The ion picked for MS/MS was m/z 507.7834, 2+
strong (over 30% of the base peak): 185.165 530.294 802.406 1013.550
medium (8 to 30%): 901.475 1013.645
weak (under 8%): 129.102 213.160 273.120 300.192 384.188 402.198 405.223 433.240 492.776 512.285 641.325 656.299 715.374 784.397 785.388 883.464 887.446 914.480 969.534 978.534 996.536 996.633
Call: IVSGQPGTQK (confidence 0.99)
Modified residues: none
Molecular formula: C43H75N13O15
Calculated monoisotopic mass: 1013.5506 Da
Matched intensity: 64%
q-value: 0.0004
Protein's organism: Homo sapiens
Precursor neutral mass: 1013.552 Da
Stretches of unproven order: G4-Q5, G7-K10
Ions assigned: y1-H2O at 129.102, a2 at 185.165, b2 at 213.160, int(SGQ) at 273.120, b3 at 300.192, int(QPGT) at 384.188, y4 at 433.240, y5-H2O at 512.285, y5 at 530.294, y6-NH3 at 641.325, y7 at 715.374, y8-H2O at 784.397, y8 at 802.406, y9-H2O at 883.464, y9 at 901.475

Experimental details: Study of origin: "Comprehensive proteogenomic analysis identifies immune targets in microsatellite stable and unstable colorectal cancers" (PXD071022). Sample organism: Homo sapiens. The sample: material: primary tumor tissue (colon); clinical group: colorectal adenocarcinoma; extract: HLA class I peptides (W6/32 immunoprecipitation). Digestion protocol: none (no protease). Instrument | Orbitrap Ascend.